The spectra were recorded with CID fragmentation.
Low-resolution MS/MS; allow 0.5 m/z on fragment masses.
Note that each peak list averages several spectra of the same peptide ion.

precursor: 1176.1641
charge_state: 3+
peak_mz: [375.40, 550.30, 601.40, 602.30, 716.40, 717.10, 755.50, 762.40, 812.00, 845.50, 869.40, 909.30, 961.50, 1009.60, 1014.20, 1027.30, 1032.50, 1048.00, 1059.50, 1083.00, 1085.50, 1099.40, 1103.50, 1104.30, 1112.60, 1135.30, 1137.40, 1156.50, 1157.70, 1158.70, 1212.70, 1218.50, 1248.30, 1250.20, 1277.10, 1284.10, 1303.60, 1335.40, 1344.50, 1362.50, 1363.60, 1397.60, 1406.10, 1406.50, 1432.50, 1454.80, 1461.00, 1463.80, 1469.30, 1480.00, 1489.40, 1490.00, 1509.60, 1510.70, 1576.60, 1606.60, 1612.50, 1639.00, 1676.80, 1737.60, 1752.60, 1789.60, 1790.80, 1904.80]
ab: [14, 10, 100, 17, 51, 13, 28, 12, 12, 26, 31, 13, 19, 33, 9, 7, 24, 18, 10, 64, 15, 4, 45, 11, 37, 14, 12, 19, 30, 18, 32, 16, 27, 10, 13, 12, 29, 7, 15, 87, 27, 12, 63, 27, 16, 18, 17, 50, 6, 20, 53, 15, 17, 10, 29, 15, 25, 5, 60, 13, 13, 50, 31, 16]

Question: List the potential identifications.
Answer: EVSAYGPEGAAAAEEDEIDLFGSDEEEDPEAER (confident)

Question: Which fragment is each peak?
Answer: y3 (375.40); b5 (550.30); y5 (601.40); y5+i (602.30); y6 (716.40); b15^2 (717.10); y13^2 (755.50); y14^2 (812.00); y7 (845.50); y15^2 (869.40); b10 (961.50); b20^2 (1009.60); b11 (1032.50); y18^2 (1048.00); b21^2 (1083.00); b12-H2O or y9-H2O (1085.50); y9 or b12 (1103.50); y19^2 (1112.60); b13-H2O (1156.50); y21^2 or b24^2 (1212.70); y10 (1218.50); y22^2 (1248.30); b25^2 (1277.10); b14 (1303.60); y12-H2O (1344.50); y12 (1362.50); y12+i (1363.60); b27^2 (1406.10); b15 (1432.50); b28-H2O^2 (1454.80); y27^2 (1461.00); b28^2 (1463.80); y28^2 (1489.40); y13 (1509.60); y13+i (1510.70); b30^2 (1576.60); y30^2 (1606.60); b31^2 (1612.50); b17 or b32^2 (1676.80); y15 (1737.60); b18 (1789.60); b19 (1904.80)

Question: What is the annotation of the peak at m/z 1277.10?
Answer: m/z 1277.10 = b25^2; the first 25 residues (EVSAYGPEGAAAAEEDEIDLFGSDE), charge 2+.